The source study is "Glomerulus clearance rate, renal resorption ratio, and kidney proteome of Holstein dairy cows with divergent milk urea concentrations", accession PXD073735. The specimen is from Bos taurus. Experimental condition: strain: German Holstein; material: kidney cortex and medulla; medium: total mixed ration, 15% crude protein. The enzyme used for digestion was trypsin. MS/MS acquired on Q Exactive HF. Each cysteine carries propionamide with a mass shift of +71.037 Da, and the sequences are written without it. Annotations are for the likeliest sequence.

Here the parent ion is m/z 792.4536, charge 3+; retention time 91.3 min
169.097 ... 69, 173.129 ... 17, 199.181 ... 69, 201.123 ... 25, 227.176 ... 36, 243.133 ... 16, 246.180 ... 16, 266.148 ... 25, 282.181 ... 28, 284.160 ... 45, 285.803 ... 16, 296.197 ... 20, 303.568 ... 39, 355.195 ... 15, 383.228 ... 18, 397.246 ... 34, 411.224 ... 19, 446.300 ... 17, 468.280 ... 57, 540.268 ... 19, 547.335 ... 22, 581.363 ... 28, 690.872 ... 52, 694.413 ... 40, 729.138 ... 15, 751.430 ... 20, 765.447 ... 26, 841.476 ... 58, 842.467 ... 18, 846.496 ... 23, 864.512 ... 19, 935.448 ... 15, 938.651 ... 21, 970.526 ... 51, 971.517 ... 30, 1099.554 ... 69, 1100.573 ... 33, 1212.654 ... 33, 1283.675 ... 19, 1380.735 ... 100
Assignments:
246.180 y2
446.300 y4
547.335 y5
694.413 y6
841.476 y7
970.526 y8
1099.554 y9
1212.654 y10
1283.675 y11
1380.735 y12
690.872 y12++
227.176 b2
296.197 b3-H2O
581.363 b6-H2O
765.447 b8-H2O
864.512 b9-H2O
199.181 a2
169.097 int(AP)
173.129 int(LS-CO)
201.123 int(LS)
243.133 int(LE)
266.148 int(PSV-H2O)
282.181 int(LPA)
284.160 int(PSV)
355.195 int(APSV)
383.228 int(LTAP)
397.246 int(PSVL)
411.224 int(PALE)
540.268 int(PALEE)
First choice: LLSLTAPSVLPALEEFFTSLVK, 99%
Formula: C113H183N23O32
Calculated mass: 2374.3400 Da
Mass error: -0.4 ppm
Matched intensity: 78%
Protein: Focadhesin (FOCAD, A0A3Q1MN26)
Organism: Bos taurus